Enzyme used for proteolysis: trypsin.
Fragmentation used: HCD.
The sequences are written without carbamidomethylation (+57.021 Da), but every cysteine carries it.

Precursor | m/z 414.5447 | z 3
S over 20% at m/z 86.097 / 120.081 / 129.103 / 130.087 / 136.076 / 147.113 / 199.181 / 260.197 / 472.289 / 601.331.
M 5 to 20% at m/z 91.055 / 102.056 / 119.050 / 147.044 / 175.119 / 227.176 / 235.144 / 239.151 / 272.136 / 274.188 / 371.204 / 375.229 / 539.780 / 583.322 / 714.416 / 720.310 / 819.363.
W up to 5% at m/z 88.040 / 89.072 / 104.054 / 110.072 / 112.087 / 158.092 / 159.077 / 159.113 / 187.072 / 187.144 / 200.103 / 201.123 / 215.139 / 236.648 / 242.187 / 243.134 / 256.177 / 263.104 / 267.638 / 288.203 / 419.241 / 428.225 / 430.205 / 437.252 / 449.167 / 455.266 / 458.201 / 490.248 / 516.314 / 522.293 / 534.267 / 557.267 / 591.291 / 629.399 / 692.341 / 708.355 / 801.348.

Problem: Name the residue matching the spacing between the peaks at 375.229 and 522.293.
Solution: Here the gap is 147.064, a match for phenylalanine (F) with its residue mass of 147.068.

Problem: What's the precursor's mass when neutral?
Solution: In daltons, 1240.612, from (m/z − 1.00728) × 3.

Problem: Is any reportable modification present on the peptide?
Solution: Yes, the peptide has deamidation on N4.

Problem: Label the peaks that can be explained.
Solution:
86.10	Imm-L/I
88.04	Imm-D
102.06	Imm-E
112.09	Imm-R-NH3
120.08	Imm-F
129.10	y1-H2O
130.09	y1-NH3
136.08	Imm-Y
147.11	y1
159.08	int(GE-CO)
187.07	int(GE)
235.14	a2
242.19	y2-H2O
256.18	int(VR)
260.20	y2
263.10	int(FD)
267.64	b4^2
272.14	int(RN(deam))
371.20	int(VRN(deam))
375.23	y3
419.24	b3
428.23	int(VRN(deam)G)
449.17	int(N(deam)GEF)
458.20	int(RN(deam)GE)
490.25	y8^2
522.29	y4
534.27	b4
539.78	y9^2
591.29	b5
708.36	y6

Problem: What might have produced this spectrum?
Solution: YVRN(deam)GEFDIK (firm, 99%)

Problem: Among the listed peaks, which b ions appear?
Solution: b3, b4 and b5.